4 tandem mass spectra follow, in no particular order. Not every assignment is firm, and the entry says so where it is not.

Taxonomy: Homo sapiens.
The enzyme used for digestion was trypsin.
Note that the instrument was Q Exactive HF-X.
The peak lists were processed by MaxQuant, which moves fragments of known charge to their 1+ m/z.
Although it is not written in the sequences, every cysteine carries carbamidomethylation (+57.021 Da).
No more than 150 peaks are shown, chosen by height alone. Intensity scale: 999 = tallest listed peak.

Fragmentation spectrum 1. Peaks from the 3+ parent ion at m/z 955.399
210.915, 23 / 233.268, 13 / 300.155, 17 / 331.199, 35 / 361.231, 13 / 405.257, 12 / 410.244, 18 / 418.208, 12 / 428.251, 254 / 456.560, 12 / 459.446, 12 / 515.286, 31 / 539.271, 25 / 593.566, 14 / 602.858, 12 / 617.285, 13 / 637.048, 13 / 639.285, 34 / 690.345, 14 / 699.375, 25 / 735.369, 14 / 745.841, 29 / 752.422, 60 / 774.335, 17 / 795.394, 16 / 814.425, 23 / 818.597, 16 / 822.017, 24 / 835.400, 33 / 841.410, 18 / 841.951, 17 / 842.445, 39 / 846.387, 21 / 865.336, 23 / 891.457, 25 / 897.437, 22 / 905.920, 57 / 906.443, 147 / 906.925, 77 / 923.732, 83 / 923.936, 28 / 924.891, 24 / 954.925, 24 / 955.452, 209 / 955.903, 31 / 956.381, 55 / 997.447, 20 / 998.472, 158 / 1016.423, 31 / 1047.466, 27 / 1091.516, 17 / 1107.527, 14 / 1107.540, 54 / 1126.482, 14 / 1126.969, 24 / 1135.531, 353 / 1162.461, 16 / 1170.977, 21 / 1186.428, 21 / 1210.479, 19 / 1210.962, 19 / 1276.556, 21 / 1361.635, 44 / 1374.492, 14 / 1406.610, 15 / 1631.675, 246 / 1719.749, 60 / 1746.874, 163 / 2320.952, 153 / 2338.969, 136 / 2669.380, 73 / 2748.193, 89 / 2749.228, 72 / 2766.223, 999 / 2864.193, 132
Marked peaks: 331.199: y3 +PSK | 428.251: y4 +P | 515.286: y5 +S | 735.369: y7 +GY | 1016.423: y10 +GGS[Phospho] | 865.336: y17++ | 639.285: b5 | 835.400: b7 +PV | 418.208: b7++ | 998.472: b8 +Y | 1135.531: b9 +H | 1361.635: b11 +PE | 745.841: b12++ +E | 1719.749: b15 +GGD | 924.891: b16++ +E | 410.244: y4-H2O | 1047.466: y11-H3PO4 | 1276.556: y14-H3PO4 | 1631.675: y17-H3PO4 | 1126.482: b21-H3PO4++ | 2338.969: b22-H3PO4 | 1210.479: b22-NH3++ | 1107.540: a9 | 2864.193: precursor
Likeliest peptide: TEDRHPVYHPEEGGDEGGS[Phospho]GYSPPSK
Chance of being right: 98%

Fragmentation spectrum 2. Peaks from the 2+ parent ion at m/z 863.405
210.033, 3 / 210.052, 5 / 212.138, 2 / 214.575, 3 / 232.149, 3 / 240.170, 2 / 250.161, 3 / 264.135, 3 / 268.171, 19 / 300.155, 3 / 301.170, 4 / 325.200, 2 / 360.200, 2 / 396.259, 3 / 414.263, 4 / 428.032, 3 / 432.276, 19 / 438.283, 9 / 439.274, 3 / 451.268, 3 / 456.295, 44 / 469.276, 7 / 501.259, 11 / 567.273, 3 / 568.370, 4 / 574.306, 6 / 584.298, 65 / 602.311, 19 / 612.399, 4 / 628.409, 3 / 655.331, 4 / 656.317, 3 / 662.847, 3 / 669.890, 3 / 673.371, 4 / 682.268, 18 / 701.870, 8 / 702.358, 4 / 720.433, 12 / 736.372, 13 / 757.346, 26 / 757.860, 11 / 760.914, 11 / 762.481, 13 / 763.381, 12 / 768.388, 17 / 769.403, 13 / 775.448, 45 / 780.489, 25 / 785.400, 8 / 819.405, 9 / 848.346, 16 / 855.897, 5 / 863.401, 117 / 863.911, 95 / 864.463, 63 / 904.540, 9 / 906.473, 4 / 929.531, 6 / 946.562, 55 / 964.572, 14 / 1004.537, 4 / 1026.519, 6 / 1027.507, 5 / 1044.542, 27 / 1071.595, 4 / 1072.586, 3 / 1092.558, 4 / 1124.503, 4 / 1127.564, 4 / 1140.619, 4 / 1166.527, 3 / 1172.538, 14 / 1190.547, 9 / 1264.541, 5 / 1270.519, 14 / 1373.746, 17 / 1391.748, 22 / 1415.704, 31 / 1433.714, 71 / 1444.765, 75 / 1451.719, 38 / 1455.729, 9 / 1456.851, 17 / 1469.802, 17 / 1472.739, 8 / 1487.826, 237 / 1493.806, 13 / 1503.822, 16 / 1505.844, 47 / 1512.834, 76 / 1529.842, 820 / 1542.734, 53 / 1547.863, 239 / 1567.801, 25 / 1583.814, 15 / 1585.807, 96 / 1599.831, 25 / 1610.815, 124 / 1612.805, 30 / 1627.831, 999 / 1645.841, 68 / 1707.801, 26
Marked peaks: 456.295: y4 | 612.399: y5 +R | 780.489: y7 +PA | 1044.542: y9 +PS[Phospho] | 501.259: b4 | 682.268: b5 +T[Phospho] | 1270.519: b10 | 438.283: y4-H2O | 439.274: y4-NH3 | 946.562: y9-H3PO4 | 1026.519: y9-H2O | 1027.507: y9-NH3 | 1127.564: y10-H3PO4 | 757.860: y13-H3PO4++ | 584.298: b5-H3PO4 | 848.346: b7-H3PO4 | 1172.538: b10-H3PO4
Likeliest peptide: LACRT[Phospho]PS[Phospho]PARPALR
Chance of being right: 90%

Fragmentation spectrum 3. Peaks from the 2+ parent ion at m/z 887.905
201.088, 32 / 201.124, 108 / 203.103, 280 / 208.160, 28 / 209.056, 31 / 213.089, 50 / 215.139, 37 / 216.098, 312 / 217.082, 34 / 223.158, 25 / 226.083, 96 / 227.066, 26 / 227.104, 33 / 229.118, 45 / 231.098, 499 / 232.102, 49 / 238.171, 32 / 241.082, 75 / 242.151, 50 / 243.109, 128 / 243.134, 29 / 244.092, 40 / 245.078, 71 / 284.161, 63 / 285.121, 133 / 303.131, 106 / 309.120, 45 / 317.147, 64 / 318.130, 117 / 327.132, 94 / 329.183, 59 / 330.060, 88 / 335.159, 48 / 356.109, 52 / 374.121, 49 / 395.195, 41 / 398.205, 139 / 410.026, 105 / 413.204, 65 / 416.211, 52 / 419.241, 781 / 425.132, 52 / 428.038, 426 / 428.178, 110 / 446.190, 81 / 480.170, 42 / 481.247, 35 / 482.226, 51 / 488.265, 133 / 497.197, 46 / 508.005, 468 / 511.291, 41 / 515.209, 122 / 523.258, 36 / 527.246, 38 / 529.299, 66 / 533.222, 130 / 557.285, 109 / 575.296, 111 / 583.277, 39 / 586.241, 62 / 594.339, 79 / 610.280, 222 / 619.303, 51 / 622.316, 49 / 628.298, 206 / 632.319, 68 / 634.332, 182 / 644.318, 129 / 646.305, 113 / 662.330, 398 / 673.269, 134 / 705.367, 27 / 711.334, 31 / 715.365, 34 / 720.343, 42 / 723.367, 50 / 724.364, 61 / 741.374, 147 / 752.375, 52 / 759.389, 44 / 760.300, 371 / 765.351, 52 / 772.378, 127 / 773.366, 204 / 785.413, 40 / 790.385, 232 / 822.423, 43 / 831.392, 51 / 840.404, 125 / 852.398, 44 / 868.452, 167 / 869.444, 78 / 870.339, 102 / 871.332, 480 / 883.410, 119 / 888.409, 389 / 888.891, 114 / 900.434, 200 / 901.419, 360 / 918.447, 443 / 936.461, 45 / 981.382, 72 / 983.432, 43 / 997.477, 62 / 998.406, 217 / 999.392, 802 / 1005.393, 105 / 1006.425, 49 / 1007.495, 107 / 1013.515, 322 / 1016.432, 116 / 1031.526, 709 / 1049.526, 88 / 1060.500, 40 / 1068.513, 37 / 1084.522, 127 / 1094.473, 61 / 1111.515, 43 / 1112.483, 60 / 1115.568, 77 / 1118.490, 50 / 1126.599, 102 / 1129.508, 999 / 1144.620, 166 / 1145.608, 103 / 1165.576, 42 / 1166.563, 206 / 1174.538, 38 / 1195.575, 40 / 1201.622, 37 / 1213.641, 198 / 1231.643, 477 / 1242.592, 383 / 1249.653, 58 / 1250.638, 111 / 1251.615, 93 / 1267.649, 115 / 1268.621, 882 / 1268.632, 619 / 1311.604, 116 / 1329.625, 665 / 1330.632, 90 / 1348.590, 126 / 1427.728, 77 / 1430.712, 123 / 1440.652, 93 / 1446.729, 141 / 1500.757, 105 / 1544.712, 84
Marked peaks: 419.241: y3 +PFR | 586.241: y4 +S[Phospho] | 673.269: y5 +S | 760.300: y6 +S | 1016.432: y8 +QQ | 1129.508: y9 +L | 1242.592: y10 +L | 1329.625: y11 +S | 1544.712: y13 +SQ | 231.098: b2 +TE | 318.130: b3 +S | 446.190: b4 +Q | 533.222: b5 +S | 646.305: b6 +L | 759.389: b7 +L | 488.265: y4-H3PO4 | 575.296: y5-H3PO4 | 662.330: y6-H3PO4 | 790.385: y7-H3PO4 | 871.332: y7-NH3 | 918.447: y8-H3PO4 | 998.406: y8-H2O | 999.392: y8-NH3 | 1031.526: y9-H3PO4 | 1112.483: y9-NH3 | 1144.620: y10-H3PO4 | 1231.643: y11-H3PO4 | 1311.604: y11-H2O | 1440.652: y12-NH3 | 720.343: y12-H2O++ | 1446.729: y13-H3PO4 | 213.089: b2-H2O | 428.178: b4-H2O | 515.209: b5-H2O | 628.298: b6-H2O | 741.374: b7-H2O | 869.444: b8-H2O | 1084.522: b10-H2O | 203.103: a2 | 201.124: SL internal | 216.098: SQ internal | 217.082: ES internal | 242.151: LQ internal | 285.121: SQS-H2O internal | 303.131: SQS internal | 329.183: QSL internal | 232.102: b2 isotope | 1330.632: y11 isotope
Likeliest peptide: TESQSLLQQSSS[Phospho]PFR
Chance of being right: 99%

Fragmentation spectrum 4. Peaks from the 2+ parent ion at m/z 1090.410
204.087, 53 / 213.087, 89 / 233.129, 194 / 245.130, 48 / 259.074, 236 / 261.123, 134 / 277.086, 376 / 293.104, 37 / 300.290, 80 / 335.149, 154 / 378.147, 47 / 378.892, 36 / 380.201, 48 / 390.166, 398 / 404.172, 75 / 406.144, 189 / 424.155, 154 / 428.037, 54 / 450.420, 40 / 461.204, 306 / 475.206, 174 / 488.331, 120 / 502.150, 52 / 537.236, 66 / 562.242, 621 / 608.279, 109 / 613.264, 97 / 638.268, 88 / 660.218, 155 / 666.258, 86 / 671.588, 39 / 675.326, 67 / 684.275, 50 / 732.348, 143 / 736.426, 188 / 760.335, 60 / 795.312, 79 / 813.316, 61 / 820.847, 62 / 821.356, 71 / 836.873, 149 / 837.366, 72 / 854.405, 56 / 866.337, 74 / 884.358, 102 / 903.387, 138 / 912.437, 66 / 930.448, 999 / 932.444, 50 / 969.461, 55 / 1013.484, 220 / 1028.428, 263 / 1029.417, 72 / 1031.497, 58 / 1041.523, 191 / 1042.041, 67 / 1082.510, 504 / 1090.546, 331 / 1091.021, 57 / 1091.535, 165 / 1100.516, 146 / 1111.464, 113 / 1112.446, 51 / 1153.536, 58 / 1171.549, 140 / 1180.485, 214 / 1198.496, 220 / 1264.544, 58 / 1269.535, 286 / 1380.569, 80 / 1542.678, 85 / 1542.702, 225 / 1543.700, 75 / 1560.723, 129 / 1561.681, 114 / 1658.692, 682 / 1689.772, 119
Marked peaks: 335.149: y2 +CR | 502.150: y3 +S[Phospho] | 660.218: y5 +SA | 1028.428: y9 | 277.086: b2 +EM[Oxidation] | 424.155: b3 +F | 684.275: b5 +PY | 813.316: b6 +E | 884.358: b7 +A | 404.172: y3-H3PO4 | 475.206: y4-H3PO4 | 562.242: y5-H3PO4 | 675.326: y6-H3PO4 | 732.348: y7-H3PO4 | 930.448: y9-H3PO4 | 1031.497: y10-H3PO4 | 1111.464: y10-H2O | 1112.446: y10-NH3 | 1198.496: y11-H3PO4 | 1269.535: y12-H3PO4 | 1658.692: y15-H3PO4 | 903.387: y16-H3PO4++ | 213.087: b2-CH4SO | 259.074: b2-H2O | 406.144: b3-H2O | 666.258: b5-H2O | 795.312: b6-H2O | 866.337: b7-H2O | 233.129: PY-CO internal | 245.130: FP internal | 261.123: PY internal | 390.166: PYE internal | 461.204: PYEA internal | 537.236: FPYE internal
Likeliest peptide: EM[Oxidation]FPYEAS[Phospho]TPTGISAS[Phospho]CR
Chance of being right: 70%
Next best: EM[Oxidation]FPYEAST[Phospho]PTGISAS[Phospho]CR, probability 25%
Positional isomers that this scan does not fully resolve.